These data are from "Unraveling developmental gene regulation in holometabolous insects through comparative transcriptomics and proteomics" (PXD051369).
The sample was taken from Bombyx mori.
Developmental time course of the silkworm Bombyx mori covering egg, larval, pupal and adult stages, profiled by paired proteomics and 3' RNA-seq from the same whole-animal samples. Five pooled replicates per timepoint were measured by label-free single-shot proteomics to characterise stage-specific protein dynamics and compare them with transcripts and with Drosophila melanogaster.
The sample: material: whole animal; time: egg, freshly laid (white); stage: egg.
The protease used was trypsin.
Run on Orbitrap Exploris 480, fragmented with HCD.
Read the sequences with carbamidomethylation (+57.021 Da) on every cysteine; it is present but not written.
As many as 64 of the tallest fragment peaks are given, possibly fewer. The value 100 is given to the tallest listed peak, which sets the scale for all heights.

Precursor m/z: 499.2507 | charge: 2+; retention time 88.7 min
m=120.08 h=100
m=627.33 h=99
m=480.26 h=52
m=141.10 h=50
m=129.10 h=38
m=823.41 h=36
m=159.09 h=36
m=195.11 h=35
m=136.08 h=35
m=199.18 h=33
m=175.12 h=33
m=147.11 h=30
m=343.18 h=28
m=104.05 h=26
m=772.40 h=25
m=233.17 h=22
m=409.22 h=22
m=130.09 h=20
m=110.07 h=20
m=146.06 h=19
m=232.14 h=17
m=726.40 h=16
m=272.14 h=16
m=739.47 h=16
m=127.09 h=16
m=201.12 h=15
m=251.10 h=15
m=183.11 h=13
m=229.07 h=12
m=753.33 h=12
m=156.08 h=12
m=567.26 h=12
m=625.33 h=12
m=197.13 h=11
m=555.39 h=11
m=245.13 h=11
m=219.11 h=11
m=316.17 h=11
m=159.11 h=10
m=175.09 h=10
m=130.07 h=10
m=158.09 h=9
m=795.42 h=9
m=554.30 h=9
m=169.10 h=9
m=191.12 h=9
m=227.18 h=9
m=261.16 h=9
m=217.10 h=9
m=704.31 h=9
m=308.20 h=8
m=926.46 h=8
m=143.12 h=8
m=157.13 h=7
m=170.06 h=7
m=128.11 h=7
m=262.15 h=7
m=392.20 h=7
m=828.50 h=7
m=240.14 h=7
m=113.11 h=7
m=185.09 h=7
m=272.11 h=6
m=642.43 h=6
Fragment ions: y1 at 175.12, y2 at 262.15, y3 at 409.22, y4 at 480.26, y5 at 627.33, y6 at 726.40, y7 at 795.42, y8 at 926.46, b3 at 272.11, y1-NH3 at 158.09, y2-NH3 at 245.13, y3-NH3 at 392.20, a2 at 175.09, int. S(-18.01)VF at 316.17, imm. M at 104.05, imm. F at 120.08
Putative peptide: AMS(-18.01)VFAFSR
Conf.: 90%
Theoretical neutral mass: 996.4851 Da
Error: +1.7 ppm
Explained intensity: 35%
Bonds covered: 8 of 8
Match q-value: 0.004
From protein: Transferrin (692564, O97158)
Protein's organism: Bombyx mori
Neutral mass: 996.487 Da
Residues whose order the peaks leave open: none